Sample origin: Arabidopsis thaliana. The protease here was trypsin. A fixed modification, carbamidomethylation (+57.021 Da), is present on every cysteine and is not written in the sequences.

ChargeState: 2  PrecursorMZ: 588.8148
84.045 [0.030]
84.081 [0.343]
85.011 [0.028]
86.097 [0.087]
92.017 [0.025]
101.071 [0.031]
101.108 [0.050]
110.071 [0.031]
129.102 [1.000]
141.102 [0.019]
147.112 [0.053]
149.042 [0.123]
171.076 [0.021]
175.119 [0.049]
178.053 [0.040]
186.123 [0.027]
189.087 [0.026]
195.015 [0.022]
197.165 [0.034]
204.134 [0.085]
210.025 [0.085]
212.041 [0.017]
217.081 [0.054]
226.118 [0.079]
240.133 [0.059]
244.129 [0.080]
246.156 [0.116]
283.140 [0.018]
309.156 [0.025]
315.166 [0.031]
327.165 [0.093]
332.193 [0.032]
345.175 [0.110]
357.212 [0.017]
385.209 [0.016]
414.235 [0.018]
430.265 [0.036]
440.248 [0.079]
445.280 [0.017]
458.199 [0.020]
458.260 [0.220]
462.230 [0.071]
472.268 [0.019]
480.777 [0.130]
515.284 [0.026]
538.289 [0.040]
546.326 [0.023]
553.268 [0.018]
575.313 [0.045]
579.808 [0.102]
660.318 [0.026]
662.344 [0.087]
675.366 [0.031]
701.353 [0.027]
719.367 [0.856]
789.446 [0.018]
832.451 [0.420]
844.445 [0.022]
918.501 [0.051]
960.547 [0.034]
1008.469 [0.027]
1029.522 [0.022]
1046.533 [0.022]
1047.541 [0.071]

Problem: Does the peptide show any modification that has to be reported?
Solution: None.

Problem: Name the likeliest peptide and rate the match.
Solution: TDKIGSLSEAR
Match confidence: 0.99

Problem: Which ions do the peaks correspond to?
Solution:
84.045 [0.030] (immonium E-H2O)
84.081 [0.343] (immonium K-NH3)
85.011 [0.028] (?)
86.097 [0.087] (immonium L/I)
92.017 [0.025] (?)
101.071 [0.031] (?)
101.108 [0.050] (immonium K)
110.071 [0.031] (?)
129.102 [1.000] (?)
141.102 [0.019] (?)
147.112 [0.053] (?)
149.042 [0.123] (?)
171.076 [0.021] (?)
175.119 [0.049] (y1)
178.053 [0.040] (?)
186.123 [0.027] (?)
189.087 [0.026] (a2)
195.015 [0.022] (?)
197.165 [0.034] (?)
204.134 [0.085] (?)
210.025 [0.085] (?)
212.041 [0.017] (?)
217.081 [0.054] (b2)
226.118 [0.079] (?)
240.133 [0.059] (?)
244.129 [0.080] (int. DK)
246.156 [0.116] (y2)
283.140 [0.018] (?)
309.156 [0.025] (?)
315.166 [0.031] (?)
327.165 [0.093] (b3-H2O)
332.193 [0.032] (?)
345.175 [0.110] (b3)
357.212 [0.017] (int. DKI)
385.209 [0.016] (?)
414.235 [0.018] (int. DKIG)
430.265 [0.036] (a4)
440.248 [0.079] (b4-H2O)
445.280 [0.017] (?)
458.199 [0.020] (?)
458.260 [0.220] (b4)
462.230 [0.071] (y4)
472.268 [0.019] (y9-NH3²⁺)
480.777 [0.130] (y9²⁺)
515.284 [0.026] (b5)
538.289 [0.040] (y10²⁺)
546.326 [0.023] (?)
553.268 [0.018] (?)
575.313 [0.045] (y5)
579.808 [0.102] (p-H2O²⁺)
660.318 [0.026] (?)
662.344 [0.087] (y6)
675.366 [0.031] (?)
701.353 [0.027] (y7-H2O)
719.367 [0.856] (y7)
789.446 [0.018] (?)
832.451 [0.420] (y8)
844.445 [0.022] (?)
918.501 [0.051] (?)
960.547 [0.034] (y9)
1008.469 [0.027] (?)
1029.522 [0.022] (?)
1046.533 [0.022] (?)
1047.541 [0.071] (?)

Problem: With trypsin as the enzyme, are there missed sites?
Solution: 1, on the C-terminal side of K3.

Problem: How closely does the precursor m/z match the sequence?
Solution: A theoretical m/z of 588.8146 puts the error at +0.4 ppm.